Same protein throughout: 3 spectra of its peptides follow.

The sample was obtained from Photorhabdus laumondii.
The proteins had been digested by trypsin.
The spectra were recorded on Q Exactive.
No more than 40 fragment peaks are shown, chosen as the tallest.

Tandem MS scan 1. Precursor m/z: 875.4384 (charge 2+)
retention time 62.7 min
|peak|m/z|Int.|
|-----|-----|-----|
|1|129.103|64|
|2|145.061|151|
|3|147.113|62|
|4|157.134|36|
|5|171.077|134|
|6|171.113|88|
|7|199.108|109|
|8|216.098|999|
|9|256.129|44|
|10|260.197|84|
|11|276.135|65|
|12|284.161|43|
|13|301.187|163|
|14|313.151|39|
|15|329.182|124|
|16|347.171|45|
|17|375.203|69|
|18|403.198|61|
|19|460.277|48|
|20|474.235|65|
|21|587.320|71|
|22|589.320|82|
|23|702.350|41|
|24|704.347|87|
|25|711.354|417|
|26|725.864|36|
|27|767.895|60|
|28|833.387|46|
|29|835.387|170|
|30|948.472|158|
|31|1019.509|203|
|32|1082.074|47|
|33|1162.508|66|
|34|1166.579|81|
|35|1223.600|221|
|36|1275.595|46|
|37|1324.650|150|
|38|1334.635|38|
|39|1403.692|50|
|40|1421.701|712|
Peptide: SGALPTGFALMDEAELK - 99%
Peak assignments:
* 147.11 = y1
* 260.20 = y2
* 460.28 = y4
* 589.32 = y5
* 704.35 = y6
* 835.39 = y7
* 948.47 = y8
* 1019.51 = y9
* 1166.58 = y10
* 1223.60 = y11
* 1324.65 = y12
* 1421.70 = y13
* 711.35 = y13²⁺
* 767.90 = y14²⁺
* 145.06 = b2
* 216.10 = b3
* 329.18 = b4
* 129.10 = y1-H2O
* 1403.69 = y13-H2O
* 702.35 = y13-H2O²⁺
* 301.19 = a4
* 171.11 = internal-PT-CO
* 199.11 = internal-PT
* 256.13 = internal-PTG
* 276.14 = internal-GFA
* 403.20 = internal-PTGF
* 474.24 = internal-PTGFA
* 587.32 = internal-PTGFAL

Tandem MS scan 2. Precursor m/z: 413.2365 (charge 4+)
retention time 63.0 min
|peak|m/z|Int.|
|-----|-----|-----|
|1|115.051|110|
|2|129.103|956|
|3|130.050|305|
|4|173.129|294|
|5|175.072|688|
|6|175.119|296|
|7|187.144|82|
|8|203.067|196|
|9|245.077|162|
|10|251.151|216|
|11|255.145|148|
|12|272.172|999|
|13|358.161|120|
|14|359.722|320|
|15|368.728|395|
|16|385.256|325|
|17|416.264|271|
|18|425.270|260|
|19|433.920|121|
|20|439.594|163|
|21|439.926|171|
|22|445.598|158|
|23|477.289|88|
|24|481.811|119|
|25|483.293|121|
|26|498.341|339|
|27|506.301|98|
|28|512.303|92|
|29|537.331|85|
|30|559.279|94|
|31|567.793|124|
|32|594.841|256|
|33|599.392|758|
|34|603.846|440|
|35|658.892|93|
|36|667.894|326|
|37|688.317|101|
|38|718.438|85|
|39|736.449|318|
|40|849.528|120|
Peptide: DSLKDEILHTLLPR - 99%
Peak assignments:
* 175.12 = y1
* 272.17 = y2
* 385.26 = y3
* 498.34 = y4
* 599.39 = y5
* 736.45 = y6
* 368.73 = y6²⁺
* 849.53 = y7
* 425.27 = y7²⁺
* 481.81 = y8²⁺
* 603.85 = y10²⁺
* 667.89 = y11²⁺
* 445.60 = y11³⁺
* 483.29 = y12³⁺
* 512.30 = y13³⁺
* 203.07 = b2
* 688.32 = b6
* 255.15 = y2-NH3
* 718.44 = y6-H2O
* 359.72 = y6-H2O²⁺
* 416.26 = y7-H2O²⁺
* 537.33 = y9-H2O²⁺
* 594.84 = y10-H2O²⁺
* 658.89 = y11-H2O²⁺
* 567.79 = b10-H2O²⁺
* 175.07 = a2
* 245.08 = internal-DE
* 251.15 = internal-LH
* 358.16 = internal-DEI

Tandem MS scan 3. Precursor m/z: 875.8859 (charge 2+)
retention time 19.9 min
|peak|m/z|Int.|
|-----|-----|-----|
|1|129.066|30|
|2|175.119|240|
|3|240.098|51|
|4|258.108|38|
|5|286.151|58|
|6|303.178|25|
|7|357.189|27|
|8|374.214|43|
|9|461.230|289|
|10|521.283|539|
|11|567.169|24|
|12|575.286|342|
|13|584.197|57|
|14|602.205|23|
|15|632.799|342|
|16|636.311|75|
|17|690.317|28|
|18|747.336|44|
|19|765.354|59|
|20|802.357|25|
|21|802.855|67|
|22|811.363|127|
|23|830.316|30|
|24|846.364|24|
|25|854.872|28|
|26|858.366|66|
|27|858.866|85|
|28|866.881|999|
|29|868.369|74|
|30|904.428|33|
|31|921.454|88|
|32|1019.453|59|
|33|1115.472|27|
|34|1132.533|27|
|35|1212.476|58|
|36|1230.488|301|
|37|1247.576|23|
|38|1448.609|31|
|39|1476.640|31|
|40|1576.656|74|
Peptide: EQNDDIDREDFAQR - 99%
Peak assignments:
* 175.12 = y1
* 303.18 = y2
* 374.21 = y3
* 521.28 = y4
* 636.31 = y5
* 765.35 = y6
* 921.45 = y7
* 461.23 = y7²⁺
* 575.29 = y9²⁺
* 632.80 = y10²⁺
* 690.32 = y11²⁺
* 747.34 = y12²⁺
* 811.36 = y13²⁺
* 258.11 = b2
* 602.21 = b5
* 830.32 = b7
* 1230.49 = b10
* 1576.66 = b13
* 286.15 = y2-NH3
* 357.19 = y3-NH3
* 904.43 = y7-NH3
* 1019.45 = y8-NH3
* 1132.53 = y9-NH3
* 1247.58 = y10-NH3
* 1476.64 = y12-NH3
* 802.36 = y13-H2O²⁺
* 802.86 = y13-NH3²⁺
* 240.10 = b2-H2O
* 584.20 = b5-H2O
* 1212.48 = b10-H2O
* 866.88 = precursor-H2O²⁺

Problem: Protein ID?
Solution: Recombination-associated protein RdgC (rdgC, Q7N0G0).

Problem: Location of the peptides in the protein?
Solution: DSLKDEILHTLLPR (105-118), SGALPTGFALMDEAELK (182-198), EQNDDIDREDFAQR (261-274).

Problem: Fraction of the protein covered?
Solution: Of the 303 residues in the protein, the peptides cover 45, or 15%.